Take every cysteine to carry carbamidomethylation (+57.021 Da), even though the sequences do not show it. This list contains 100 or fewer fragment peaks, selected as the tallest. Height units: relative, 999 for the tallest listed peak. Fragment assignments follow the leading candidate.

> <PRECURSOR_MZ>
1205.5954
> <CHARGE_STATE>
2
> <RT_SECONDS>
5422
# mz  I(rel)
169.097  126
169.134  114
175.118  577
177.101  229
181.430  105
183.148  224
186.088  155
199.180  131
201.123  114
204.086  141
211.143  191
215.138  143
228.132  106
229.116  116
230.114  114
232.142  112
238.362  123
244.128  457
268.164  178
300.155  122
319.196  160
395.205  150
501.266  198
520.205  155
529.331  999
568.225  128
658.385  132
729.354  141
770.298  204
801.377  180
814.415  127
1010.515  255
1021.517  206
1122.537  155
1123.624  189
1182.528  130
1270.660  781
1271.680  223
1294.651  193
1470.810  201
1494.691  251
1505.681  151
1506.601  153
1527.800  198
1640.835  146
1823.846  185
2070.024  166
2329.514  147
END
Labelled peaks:
y3 +ATK: 319.20
y5 +PI: 529.33
y6 +E: 658.39
y9 +TDF: 1021.52
y11 +SW: 1294.65
y13 +AE: 1494.69
y16 +ESL: 1823.85
b3-H2O: 268.16
int(VSG): 244.13
Best match: VVSGMLESLAESWTDFEPIATK
Confidence in the match: 90%
Modified residues: none; Theoretical neutral mass: 2409.1774 Da; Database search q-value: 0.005; Source protein: glycine--tRNA ligase (PTTT1_LOCUS54083, A0A8J9SY75); Neutral mass: 2409.176 Da; Residues whose order the peaks leave open: V1-L6, E7-L9, A10-E11, S12-W13, T14-F16, P18-I19, A20-K22

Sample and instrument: Sample species: Phaeodactylum tricornutum. Digestion protease: trypsin. The instrument in this experiment was Q Exactive Plus.